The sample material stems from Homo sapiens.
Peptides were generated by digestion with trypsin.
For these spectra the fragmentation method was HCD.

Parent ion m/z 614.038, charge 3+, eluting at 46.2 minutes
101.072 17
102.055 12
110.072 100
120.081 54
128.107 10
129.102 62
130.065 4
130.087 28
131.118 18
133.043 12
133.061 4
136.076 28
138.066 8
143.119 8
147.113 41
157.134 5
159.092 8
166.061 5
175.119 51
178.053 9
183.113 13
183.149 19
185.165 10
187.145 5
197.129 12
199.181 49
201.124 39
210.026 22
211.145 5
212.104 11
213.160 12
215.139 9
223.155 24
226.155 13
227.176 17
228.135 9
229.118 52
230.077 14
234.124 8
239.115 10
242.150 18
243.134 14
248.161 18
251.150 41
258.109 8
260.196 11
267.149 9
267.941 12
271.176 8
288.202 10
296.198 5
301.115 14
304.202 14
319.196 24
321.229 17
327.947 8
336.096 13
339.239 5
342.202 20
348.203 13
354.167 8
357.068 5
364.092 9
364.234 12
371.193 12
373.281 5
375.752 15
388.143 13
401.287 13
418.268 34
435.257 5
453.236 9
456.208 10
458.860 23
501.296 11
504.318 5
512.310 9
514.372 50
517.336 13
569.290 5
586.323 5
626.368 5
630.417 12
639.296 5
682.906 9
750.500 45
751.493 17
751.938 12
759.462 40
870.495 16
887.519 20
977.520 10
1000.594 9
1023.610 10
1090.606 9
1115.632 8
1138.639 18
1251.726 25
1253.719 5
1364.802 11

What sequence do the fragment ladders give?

With m/z 614.038 and charge 3+, the precursor has a neutral mass of 1839.092 Da.

y ions, from the C-terminus, starting at water plus a proton (19.018):
y1 175.119: +156.101 = R
y2 288.202: +113.083 = L/I
y3 401.287: +113.085 = L/I
y4 514.372: +113.085 = L/I
y6 750.500: +236.128 = a gap (could be H + V, in either order)
y8 1023.610: +273.110 = a gap (could be C(+57.02) + L/I, or S + W, in either order)
y9 1138.639: +115.029 = D
y10 1251.726: +113.087 = L/I
y11 1364.802: +113.076 = L/I
The gap from the last y ion to the whole peptide (MH+) is 475.30, which corresponds to a gap (residues unknown)

Beginning at a proton (1.007), read the b ions from the N-terminus:
b2 226.155: +225.148 = a gap (could be K + P, in either order)
b3 339.239: +113.084 = L/I
b(n) 977.520: +638.281 = a gap (residues unknown)
b(n) 1090.606: +113.086 = L/I

Joining the ladders at b 339.239 and y 1364.802: 137.07 = H
Joining the ladders at b 977.520 and y 1023.610: 160.02 = C(+57.02)

Partial sequence: <225.148>LHLLDC[+57.0215]L<236.128>LLLR. L stands for leucine or isoleucine, which have the same mass.

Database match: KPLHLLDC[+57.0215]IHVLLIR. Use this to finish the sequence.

225.148 Da is KP, whose residues add up to 225.148.
236.128 Da is HV, whose residues add up to 236.127.
Peptide mass: 1839.092 Da (calculated).

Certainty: near certain, 99%
Fragment annotation:
175.119: y1
288.202: y2
401.287: y3
514.372: y4
750.500: y6
375.752: y6++
1023.610: y8
512.310: y8++
1138.639: y9
1251.726: y10
626.368: y10++
1364.802: y11
682.906: y11++
501.296: y12+++
226.155: b2
339.239: b3
977.520: b8
1090.606: b9
271.176: y2-NH3
321.229: b3-H2O
348.203: int PLH
364.234: int LHL
110.072: imm H
133.043: imm C(cam)
Apparently also in the isolation window: LDLQELVVATK, charge 2, m/z 614.86; its peaks: y1 147.113, b2 229.118, y2 248.161, y3 319.196, b3 342.202, y4 418.268, y5 517.336, y6 630.417, y7 759.462, y8 887.519, y10 1115.632